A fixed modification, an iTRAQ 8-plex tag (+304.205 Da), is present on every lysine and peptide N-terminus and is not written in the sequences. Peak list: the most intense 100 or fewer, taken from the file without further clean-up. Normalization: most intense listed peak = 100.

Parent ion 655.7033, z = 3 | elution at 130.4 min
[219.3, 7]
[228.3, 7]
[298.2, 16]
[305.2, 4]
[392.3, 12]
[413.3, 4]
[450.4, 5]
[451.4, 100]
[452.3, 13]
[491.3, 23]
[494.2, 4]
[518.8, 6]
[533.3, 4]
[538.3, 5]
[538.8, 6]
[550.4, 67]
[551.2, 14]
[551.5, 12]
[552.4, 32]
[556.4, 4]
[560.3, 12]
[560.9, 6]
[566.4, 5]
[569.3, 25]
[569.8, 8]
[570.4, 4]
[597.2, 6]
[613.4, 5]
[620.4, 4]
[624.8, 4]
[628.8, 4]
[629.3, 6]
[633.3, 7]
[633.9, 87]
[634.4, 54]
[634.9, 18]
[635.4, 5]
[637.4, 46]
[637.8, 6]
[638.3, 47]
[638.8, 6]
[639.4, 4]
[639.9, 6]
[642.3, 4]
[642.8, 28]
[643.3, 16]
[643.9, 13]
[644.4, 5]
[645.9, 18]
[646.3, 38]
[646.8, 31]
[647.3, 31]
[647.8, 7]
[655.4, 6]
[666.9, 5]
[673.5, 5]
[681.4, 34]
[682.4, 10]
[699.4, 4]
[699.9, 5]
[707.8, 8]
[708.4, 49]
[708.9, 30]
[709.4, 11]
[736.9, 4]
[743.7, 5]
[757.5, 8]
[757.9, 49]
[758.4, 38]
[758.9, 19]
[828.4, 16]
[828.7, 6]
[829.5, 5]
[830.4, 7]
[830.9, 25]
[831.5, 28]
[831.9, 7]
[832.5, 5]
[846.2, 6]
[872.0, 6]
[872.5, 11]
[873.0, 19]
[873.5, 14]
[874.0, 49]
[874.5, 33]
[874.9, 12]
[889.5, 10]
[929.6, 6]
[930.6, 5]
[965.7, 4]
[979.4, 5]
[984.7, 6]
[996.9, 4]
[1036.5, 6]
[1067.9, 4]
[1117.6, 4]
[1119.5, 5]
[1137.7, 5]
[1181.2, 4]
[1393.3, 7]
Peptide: SPALTDFTFMVK, 0.99
Chemical formula: C77[13C]14H145N19[15N]2O24S
Calculated monoisotopic mass: 1964.0902 Da
Error: -1.1 ppm
Cleavages seen: 9 of 11
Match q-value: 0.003
Source protein: Propionyl-CoA carboxylase beta chain, mitochondrial (PCCB, P05166)
Location: 207-218
Protein's organism: Homo sapiens
Termini: one end was not made by the enzyme
Assigned peaks:
| m/z | ion |
|---|---|
| 392.3 | b1 |
| 451.4 | y1 |
| 452.3 | y1+i |
| 518.8 | b7^2 |
| 538.8 | y6^2 |
| 550.4 | y2 |
| 560.3 | b3 |
| 569.3 | b8^2 |
| 633.9 | b9-H2O^2 |
| 642.8 | b9^2 |
| 646.8 | y8^2 |
| 673.5 | b4 |
| 681.4 | y3 |
| 682.4 | y3+i |
| 708.4 | b10^2 |
| 757.9 | b11^2 |
| 828.4 | y4 |
| 889.5 | b6 |
| 929.6 | y5 |
| 930.6 | y5+i |
| 1036.5 | b7 |
| 1137.7 | b8 |

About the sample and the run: Taxon: Homo sapiens. Sample conditions: material: brain frontal lobe extract; clinical group: non-dementia postmortem; extract: streptavidin affinity capture eluate with biotinylated somatostatin peptide baits; mixed baits: SST28, SST14, SST14Δ7–10 control. The peptides come from proteins digested with trypsin. Spectra were recorded on Orbitrap Fusion ETD using CID fragmentation. The fragment scans are low resolution (about ±0.5 m/z).